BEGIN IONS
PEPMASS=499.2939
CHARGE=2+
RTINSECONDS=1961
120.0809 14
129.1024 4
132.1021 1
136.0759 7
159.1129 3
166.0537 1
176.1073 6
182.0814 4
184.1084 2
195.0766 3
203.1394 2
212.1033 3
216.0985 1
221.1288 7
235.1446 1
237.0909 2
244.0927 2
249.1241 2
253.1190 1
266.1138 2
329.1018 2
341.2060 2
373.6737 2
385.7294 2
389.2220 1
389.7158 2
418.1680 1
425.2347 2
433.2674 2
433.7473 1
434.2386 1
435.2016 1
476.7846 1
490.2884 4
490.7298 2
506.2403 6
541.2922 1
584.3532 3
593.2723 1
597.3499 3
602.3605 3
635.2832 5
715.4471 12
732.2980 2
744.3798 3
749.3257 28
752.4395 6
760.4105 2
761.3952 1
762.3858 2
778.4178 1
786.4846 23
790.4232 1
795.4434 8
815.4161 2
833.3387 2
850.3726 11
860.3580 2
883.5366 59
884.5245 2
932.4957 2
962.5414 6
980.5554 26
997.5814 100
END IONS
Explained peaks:
132.1021: y1
203.1394: y2
602.3605: y5
715.4471: y6
786.4846: y7
883.5366: y8
212.1033: b2
795.4434: b7
433.7473: b8++
584.3532: y5-H2O
433.2674: y8-H2O++
195.0766: b2-NH3
266.1138: b3-NH3
778.4178: b7-NH3
389.2220: b7-H2O++
389.7158: b7-NH3++
425.2347: b8-NH3++
184.1084: a2
490.2884: prec-H2O++
997.5814: prec
ID: NPALRKDAL
How sure: almost certain, 99%
Modified residues: none
Explained intensity: 56%
Protein match: TOG array regulator of axonemal microtubules protein 1 (TOGARAM1, Q9Y4F4)
Residues: 192-200
Protein's organism: Homo sapiens
Order not fixed by the main ion series: R5-D7

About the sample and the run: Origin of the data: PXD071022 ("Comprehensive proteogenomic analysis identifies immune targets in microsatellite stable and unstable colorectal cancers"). The sample was taken from Homo sapiens. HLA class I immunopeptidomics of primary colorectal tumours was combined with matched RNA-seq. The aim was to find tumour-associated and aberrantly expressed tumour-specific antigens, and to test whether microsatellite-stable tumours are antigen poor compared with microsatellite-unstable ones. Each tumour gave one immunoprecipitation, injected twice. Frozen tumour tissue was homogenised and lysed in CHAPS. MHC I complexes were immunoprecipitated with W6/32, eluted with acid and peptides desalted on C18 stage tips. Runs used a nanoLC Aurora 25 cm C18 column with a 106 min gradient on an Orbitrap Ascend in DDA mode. The sample: material: primary tumor tissue (colon); clinical group: colorectal adenocarcinoma; extract: HLA class I peptides (W6/32 immunoprecipitation). The workflow contained no protease digestion step. Acquired on Orbitrap Ascend.